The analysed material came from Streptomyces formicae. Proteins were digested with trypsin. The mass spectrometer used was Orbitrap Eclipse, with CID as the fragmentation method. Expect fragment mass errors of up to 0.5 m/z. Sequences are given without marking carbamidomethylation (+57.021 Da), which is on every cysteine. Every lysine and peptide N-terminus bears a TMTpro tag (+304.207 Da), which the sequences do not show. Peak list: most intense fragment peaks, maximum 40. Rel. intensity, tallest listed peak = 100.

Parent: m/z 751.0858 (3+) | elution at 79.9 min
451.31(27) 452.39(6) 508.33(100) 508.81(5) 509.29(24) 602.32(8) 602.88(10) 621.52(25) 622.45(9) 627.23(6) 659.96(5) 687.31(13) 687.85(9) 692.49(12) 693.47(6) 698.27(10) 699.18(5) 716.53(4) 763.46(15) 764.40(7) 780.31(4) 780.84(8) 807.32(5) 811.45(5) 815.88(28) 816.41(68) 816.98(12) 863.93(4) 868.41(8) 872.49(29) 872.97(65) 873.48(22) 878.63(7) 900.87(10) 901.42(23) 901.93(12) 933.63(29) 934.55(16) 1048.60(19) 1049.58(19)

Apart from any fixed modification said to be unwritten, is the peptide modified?
No modifications to list.

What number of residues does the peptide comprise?
Peptide length = 17 residues.

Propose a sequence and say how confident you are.
SGNTVGIDPDLGEALGK, probability 99%

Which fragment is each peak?
508.33 -> y2 | 816.41 -> b14(2+) | 933.63 -> b7 | 872.49 -> b15(2+) | 451.31 -> y1 | 621.52 -> y3 | 1048.60 -> b8 | 934.55 -> b7 M+1 | 763.46 -> b5 | 687.31 -> b11(2+) | 692.49 -> y4 | 901.93 -> y15(2+) | 900.87 -> b16(2+) | 622.45 -> y3 M+1 | 602.32 -> y9(2+) | 764.40 -> b5 M+1 | 878.63 -> y6 | 693.47 -> y4 M+1 | 452.39 -> y1 M+1 | 659.96 -> y10(2+) | 716.53 -> y11(2+)

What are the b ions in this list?
b5, b7, b8, b11, b14, b15 and b16.

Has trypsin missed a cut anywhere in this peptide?
No missed cleavages.

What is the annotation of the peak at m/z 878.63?
The peak at m/z 878.63 is y6: the last 6 residues (GEALGK), charge 1+.